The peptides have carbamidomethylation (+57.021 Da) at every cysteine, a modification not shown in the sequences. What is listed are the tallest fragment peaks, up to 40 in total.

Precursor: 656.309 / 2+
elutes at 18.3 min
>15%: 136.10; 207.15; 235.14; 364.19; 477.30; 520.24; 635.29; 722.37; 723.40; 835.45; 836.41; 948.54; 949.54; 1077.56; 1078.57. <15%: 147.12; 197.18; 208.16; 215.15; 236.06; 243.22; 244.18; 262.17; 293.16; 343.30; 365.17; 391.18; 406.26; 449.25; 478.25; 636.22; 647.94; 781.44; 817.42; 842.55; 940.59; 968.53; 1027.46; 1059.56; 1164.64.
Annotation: y2 +SR at 262.17; y3 +E at 391.18; y4 +E at 520.24; y5 +D at 635.29; y6 +S at 722.37; y7 +L at 835.45; y8 +I at 948.54; y9 +E at 1077.56; b2 +AY at 235.14; b3 +E at 364.19; b4 +I at 477.30; y7-H2O at 817.42; y9-H2O at 1059.56; a2 at 207.15; a4 at 449.25; Y immonium at 136.10; b3+i at 365.17; b4+i at 478.25; y5+i at 636.22; y6+i at 723.40; y7+i at 836.41; y8+i at 949.54; y9+i at 1078.57
Interpretation: AYEILSDEESR (99%)
Modified residues: none
Formula: C55H86N14O23
Share of listed intensity explained: 86%
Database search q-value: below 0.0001
Source protein: Heat shock protein DnaJ domain protein (Nmar_0737, A9A4E4)
Measured neutral mass: 1310.603 Da

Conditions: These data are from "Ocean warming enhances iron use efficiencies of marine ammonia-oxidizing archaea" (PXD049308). Organism of origin: Nitrosopumilus maritimus SCM1. Sample details: strain: SCM1; material: whole cells; medium: trace metal clean medium with 1 mM ammonia. Proteins were cut into peptides with trypsin. Instrument used: Orbitrap Fusion. Expect fragment mass errors of up to 0.5 m/z.